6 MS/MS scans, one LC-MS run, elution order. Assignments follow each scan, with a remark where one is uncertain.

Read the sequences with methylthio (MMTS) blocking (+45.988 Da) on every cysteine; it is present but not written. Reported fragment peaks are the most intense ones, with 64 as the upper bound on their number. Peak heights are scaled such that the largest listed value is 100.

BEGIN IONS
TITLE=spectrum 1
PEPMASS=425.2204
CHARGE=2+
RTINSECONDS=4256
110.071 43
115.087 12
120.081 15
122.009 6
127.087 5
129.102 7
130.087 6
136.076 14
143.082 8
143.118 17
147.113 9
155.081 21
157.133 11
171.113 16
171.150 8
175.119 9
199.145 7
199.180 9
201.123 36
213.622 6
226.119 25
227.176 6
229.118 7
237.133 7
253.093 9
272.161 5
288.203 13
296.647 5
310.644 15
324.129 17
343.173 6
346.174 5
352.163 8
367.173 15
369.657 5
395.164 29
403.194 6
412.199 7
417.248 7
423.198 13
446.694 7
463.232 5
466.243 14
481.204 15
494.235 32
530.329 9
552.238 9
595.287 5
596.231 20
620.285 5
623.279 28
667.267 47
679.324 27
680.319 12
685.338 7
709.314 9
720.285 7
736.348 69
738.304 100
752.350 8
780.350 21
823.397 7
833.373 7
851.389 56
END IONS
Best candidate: LGCLEIR (0.50); else LGCLELR (0.50)
Leucine and isoleucine cannot be told apart here.
Fragment ions, taking the likeliest candidate: a2 143.118, b2 171.113, y1 175.119, y2 288.203, y3 417.248, y4 530.329, y5 679.324, y6 736.348

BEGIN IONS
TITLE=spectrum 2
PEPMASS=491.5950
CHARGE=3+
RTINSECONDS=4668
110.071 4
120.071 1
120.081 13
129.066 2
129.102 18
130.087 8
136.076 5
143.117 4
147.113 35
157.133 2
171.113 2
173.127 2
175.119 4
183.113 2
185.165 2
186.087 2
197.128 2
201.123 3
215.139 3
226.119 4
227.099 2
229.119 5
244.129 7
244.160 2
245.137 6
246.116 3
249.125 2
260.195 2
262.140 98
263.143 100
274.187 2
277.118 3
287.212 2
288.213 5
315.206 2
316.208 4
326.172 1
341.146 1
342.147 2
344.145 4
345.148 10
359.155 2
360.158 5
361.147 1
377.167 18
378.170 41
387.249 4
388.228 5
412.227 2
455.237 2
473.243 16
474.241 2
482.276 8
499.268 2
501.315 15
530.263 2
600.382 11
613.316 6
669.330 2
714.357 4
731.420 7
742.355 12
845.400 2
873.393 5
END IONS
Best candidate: RLPDMEMVINVR (0.90)
Fragment ions: y1 175.119, y2 274.187, y3 388.228, b4 482.276, y4 501.315, y5 600.382, b5 613.316, a6 714.357, y6 731.420, b6 742.355, a7 845.400, b7 873.393

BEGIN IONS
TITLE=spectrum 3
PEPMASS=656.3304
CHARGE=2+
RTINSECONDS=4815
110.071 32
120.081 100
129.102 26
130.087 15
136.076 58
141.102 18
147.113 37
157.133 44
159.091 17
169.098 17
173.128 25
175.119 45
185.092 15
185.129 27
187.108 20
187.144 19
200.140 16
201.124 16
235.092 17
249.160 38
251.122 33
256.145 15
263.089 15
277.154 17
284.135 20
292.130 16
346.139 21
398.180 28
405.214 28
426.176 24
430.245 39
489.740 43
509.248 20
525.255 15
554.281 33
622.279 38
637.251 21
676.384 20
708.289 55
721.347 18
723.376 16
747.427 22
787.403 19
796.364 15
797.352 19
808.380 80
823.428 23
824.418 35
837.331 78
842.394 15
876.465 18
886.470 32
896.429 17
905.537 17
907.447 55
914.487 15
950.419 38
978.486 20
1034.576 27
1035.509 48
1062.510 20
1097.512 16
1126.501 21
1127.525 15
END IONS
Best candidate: LYQVSVGQCLR (0.99)
Fragment ions: Imm-Y 136.076, y1 175.119, a2 249.160, b2 277.154, b3 405.214, y9-H2O++ 509.248, y5 622.279, y6 721.347, y7 808.380, y8 907.447, y9 1035.509
Apparently also in the isolation window: ESFLEACQNAR [z=2] - y5 637.251, y6 708.289, y7 837.331, y8 950.419

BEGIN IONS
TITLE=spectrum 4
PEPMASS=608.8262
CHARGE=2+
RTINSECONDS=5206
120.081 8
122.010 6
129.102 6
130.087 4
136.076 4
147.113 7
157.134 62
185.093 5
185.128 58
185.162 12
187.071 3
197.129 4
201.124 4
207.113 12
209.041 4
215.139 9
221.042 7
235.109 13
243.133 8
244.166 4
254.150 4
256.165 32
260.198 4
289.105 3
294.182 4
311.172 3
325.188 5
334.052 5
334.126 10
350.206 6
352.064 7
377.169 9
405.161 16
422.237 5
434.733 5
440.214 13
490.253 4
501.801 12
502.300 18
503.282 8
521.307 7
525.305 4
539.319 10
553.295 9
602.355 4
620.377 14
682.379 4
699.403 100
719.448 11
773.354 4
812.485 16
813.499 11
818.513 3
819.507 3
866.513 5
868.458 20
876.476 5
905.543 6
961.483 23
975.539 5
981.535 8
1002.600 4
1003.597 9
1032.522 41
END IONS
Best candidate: ALACIPVNELK (0.99)
Fragment ions: y1-H2O 129.102, y1-NH3 130.087, y1 147.113, a2 157.134, b2 185.128, int. PV 197.129, int. EL-CO 215.139, int. AC 221.042, int. EL 243.133, b3 256.165, y2 260.198, int. PVN 311.172, int. LAC 334.126, y6++ 350.206, a4 377.169, b4 405.161, int. PVNE 440.214, y4 503.282, int. PVNEL 553.295, y5 602.355, y6-NH3 682.379, y6 699.403, y7 812.485, y8 961.483, y9 1032.522

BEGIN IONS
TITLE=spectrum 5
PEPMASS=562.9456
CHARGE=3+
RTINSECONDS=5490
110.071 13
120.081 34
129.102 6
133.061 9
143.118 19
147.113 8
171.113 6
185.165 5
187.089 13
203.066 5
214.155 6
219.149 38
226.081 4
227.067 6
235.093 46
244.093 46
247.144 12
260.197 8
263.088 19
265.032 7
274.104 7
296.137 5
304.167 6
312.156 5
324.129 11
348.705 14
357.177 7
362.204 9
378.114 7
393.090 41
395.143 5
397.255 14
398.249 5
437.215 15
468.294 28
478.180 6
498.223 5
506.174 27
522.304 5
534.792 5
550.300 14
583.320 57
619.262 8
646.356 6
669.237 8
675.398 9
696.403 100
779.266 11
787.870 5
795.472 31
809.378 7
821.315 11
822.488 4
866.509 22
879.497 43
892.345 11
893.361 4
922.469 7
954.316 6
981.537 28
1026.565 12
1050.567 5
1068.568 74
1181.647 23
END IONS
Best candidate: ICDQISDAVLDAHLK (0.99)
Fragment ions: Imm-H 110.071, y1-H2O 129.102, int. AV-CO 143.118, y1 147.113, int. AV 171.113, int. SD 203.066, a2 235.093, int. DQ 244.093, y2 260.197, b2 263.088, int. CD 265.032, int. SDA 274.104, int. DAH 324.129, y6++ 348.705, int. DQI 357.177, b3 378.114, int. CDQ 393.090, y3 397.255, int. LDAH 437.215, y4 468.294, a4 478.180, b4 506.174, y10++ 534.792, y5 583.320, b5 619.262, y12-H2O++ 646.356, y6 696.403, y7 795.472, b7 821.315, y8 866.509, b8 892.345, y9 981.537, y10-H2O 1050.567, y10 1068.568, y11 1181.647
Apparently also in the isolation window: VFGFSLITNK [z=2] - b2 247.144, b3 304.167, y3 362.204, y6 675.398, y8 879.497, y9 1026.565

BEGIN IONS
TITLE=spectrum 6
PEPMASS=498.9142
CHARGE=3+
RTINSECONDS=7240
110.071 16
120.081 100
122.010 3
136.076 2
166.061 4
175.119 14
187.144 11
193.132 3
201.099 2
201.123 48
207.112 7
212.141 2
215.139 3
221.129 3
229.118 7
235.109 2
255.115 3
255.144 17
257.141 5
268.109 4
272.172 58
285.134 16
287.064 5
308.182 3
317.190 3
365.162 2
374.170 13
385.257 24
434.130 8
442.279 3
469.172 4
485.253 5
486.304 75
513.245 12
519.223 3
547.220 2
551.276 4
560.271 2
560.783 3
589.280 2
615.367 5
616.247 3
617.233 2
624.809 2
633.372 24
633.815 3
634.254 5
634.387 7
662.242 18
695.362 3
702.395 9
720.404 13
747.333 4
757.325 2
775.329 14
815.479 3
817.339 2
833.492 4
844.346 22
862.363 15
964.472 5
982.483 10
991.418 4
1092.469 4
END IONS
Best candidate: DLFHCLSFTIPR (0.99)
Fragment ions: Imm-H 110.071, Imm-F 120.081, y1 175.119, int. TI-CO 187.144, y3++ 193.132, a2 201.123, int. SF-CO 207.112, int. TI 215.139, b2 229.118, int. SF 235.109, y2-NH3 255.144, int. FH-CO 257.141, y2 272.172, int. FH 285.134, int. HC 287.064, y5-H2O++ 308.182, y5++ 317.190, y3 385.257, int. FHC 434.130, a4 485.253, y4 486.304, b4 513.245, int. LFHC 547.220, y9-H2O++ 551.276, y9++ 560.271, y5-H2O 615.367, y10-H2O++ 624.809, y5 633.372, y10++ 633.815, b5 662.242, y6-H2O 702.395, y6 720.404, a6 747.333, b6 775.329, y7-H2O 815.479, y7 833.492, b7-H2O 844.346, b7 862.363, y8-H2O 964.472, y8 982.483, b8-H2O 991.418, b9-H2O 1092.469

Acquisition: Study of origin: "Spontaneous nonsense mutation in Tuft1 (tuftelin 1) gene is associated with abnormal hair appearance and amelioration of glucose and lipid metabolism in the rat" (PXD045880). Material from Rattus norvegicus was analysed. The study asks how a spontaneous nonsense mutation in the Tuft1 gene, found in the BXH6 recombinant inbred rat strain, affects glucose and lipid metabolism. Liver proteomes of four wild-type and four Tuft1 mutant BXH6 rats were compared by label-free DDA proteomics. Experimental condition: strain: BXH6 recombinant inbred; material: liver; genotype: Tuft1 nonsense mutant. Digestion protease: trypsin. Spectra from Orbitrap Exploris 480, fragmentation method HCD.